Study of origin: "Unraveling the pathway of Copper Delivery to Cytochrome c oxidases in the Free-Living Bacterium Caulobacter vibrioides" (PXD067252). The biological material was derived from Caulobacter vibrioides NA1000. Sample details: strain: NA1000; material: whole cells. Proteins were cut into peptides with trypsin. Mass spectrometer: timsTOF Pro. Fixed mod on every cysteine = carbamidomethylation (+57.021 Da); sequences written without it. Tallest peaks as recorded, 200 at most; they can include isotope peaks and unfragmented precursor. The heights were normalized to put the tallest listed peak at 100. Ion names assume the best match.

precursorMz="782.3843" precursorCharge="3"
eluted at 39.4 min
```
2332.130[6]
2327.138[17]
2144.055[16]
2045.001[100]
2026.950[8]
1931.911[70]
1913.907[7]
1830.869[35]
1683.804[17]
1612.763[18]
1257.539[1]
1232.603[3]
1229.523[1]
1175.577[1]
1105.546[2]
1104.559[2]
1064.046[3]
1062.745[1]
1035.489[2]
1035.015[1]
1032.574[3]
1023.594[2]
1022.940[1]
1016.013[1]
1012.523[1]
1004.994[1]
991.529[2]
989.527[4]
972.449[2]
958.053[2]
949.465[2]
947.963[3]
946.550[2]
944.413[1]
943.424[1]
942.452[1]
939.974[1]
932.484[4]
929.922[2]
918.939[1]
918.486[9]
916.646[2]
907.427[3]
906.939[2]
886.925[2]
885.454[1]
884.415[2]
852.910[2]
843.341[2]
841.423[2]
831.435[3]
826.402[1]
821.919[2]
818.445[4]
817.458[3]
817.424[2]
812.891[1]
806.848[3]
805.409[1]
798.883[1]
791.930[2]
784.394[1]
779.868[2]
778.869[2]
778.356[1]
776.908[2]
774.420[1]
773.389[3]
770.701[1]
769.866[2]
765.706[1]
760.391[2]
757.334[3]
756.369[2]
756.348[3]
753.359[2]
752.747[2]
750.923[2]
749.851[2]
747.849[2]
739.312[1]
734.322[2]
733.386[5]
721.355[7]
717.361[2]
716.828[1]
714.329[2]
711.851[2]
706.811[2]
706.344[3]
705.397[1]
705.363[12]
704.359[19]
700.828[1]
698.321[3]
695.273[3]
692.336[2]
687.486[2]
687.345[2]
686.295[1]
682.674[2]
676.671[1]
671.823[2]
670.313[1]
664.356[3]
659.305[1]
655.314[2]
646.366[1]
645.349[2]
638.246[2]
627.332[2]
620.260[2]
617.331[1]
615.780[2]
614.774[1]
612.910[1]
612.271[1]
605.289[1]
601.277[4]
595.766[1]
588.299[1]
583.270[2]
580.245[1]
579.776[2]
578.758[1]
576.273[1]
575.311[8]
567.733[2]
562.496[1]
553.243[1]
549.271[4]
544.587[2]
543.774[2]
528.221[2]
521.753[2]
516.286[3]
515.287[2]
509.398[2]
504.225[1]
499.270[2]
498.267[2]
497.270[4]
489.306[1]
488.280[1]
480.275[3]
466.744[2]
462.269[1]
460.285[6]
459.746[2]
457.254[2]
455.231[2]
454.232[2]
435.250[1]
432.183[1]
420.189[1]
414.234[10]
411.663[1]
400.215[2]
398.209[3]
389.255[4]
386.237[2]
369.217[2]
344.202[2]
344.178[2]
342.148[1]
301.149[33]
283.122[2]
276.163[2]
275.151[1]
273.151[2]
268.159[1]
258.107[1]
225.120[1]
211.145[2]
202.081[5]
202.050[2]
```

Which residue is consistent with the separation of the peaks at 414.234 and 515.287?
That is a gap of 101.053, so it matches threonine (T) (residue mass 101.048).

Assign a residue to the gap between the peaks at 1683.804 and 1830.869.
Gap: 147.065 | Match: phenylalanine (F) | Residue mass: 147.068

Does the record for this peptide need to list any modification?
Nope.

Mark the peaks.
276.163 y2+ +TR, 389.255 y3+ +L, 460.285 y4+ +A, 575.311 y5+ +D, 704.359 y6+ +E, 817.424 y7+ +L, 918.486 y8+ +T, 459.746 y8++, 989.527 y9+ +A, 1104.559 y10+ +D, 1175.577 y11+ +A, 588.299 y11++, 1232.603 y12+ +G, 778.356 y15++ +DHA, 1612.763 y16+ +G, 1683.804 y17+ +A, 1830.869 y18+ +F, 1931.911 y19+ +T, 2045.001 y20+ +L, 2144.055 y21+ +V, 202.081 b2+ +SN, 301.149 b3+ +V, 414.234 b4+ +L, 515.287 b5+ +T, 733.386 b7+ +FA, 521.753 b10++ +GDH, 714.329 b15++, 943.424 b19++, 1035.489 b21++ +AL, 400.215 y7-H2O++, 543.774 y10-H2O++, 579.776 y11-NH3++, 711.851 y14-H2O++, 769.866 y15-NH3++, 906.939 y18-H2O++, 907.427 y18-NH3++, 1913.907 y19-H2O+, 2026.950 y20-H2O+, 497.270 b5-H2O+, 773.389 b8-NH3+, 756.348 b16-NH3++, 812.891 b17-NH3++, 273.151 a3+, 386.237 a4+, 258.107 int ADA, 344.178 int TLE, 705.363 y6+ isotope

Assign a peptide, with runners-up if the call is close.
SNVLTFAGDHAGADATLEDALTR (confidence 99%)

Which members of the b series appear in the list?
b2, b3, b4, b5, b7, b10, b15, b19 and b21.

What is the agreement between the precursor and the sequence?
With a calculated m/z of 782.3838, the error comes to +0.7 ppm.

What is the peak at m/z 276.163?
The annotation at m/z 276.163 is y2+, which stands for the last 2 residues (TR), charge 1+.

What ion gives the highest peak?
m/z 2045.001 is labelled y20+, which refers to the last 20 residues (LTFAGDHAGADATLEDALTR), charge 1+.